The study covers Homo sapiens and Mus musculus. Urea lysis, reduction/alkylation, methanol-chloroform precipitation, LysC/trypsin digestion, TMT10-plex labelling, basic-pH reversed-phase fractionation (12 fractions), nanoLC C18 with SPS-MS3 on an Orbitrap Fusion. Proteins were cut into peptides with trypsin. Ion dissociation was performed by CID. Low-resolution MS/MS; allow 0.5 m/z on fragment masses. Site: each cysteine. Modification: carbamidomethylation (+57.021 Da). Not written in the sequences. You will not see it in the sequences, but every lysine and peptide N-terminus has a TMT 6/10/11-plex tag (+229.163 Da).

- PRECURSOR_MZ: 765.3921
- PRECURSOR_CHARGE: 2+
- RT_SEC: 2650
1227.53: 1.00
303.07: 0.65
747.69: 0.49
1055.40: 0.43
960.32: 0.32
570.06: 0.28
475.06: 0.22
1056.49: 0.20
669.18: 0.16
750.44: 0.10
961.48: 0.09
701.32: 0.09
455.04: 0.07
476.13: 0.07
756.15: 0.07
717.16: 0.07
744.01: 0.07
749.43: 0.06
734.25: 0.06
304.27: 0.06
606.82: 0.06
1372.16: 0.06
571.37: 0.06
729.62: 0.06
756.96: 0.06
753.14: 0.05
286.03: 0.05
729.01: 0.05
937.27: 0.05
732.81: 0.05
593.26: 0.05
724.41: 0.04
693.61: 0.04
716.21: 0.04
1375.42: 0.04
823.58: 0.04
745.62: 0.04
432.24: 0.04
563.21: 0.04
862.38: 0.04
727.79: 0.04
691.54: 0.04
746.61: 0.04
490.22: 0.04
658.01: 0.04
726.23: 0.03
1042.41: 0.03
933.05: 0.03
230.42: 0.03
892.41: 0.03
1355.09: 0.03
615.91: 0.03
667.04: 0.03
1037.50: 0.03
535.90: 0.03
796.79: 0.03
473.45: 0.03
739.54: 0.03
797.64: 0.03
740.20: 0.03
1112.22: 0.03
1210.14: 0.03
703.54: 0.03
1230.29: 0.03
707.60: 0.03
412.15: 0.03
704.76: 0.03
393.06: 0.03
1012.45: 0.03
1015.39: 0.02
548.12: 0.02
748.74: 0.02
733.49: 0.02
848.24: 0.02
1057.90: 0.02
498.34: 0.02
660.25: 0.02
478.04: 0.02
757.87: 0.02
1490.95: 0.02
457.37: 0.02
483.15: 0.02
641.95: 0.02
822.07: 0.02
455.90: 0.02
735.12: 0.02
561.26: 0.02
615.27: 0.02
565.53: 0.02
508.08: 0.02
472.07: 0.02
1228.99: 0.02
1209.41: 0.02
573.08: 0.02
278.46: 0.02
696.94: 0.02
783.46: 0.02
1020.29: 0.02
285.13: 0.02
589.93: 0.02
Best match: PQDVGTLDGDQR, probability 99%
Mods: only the fixed ones
Formula: C60[13C]4H105N18[15N]O24
Calculated mass: 1528.7684 Da
Precursor error: +0.8 ppm
Matched intensity: 52%
Backbone bonds with an ion: 6 of 11
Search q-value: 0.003
Protein: Opioid growth factor receptor (Ogfr, Q99PG2)
Protein positions: 343-354
Species: Mus musculus
Precursor neutral mass: 1528.770 Da
Residues whose order the peaks leave open: P1-Q2, T6-D8, G9-D10, Q11-R12
Marked peaks:
y2-H2O	285.13
y2-NH3	286.03
y2	303.07
b2	455.04
b2 isotope	455.90
y4	475.06
y4 isotope	476.13
b3	570.06
y5-NH3	573.08
b4	669.18
b5	726.23
y9	960.32
y9 isotope	961.48
b8-H2O	1037.50
b8	1055.40
b8 isotope	1056.49
b10-H2O	1209.41
b10	1227.53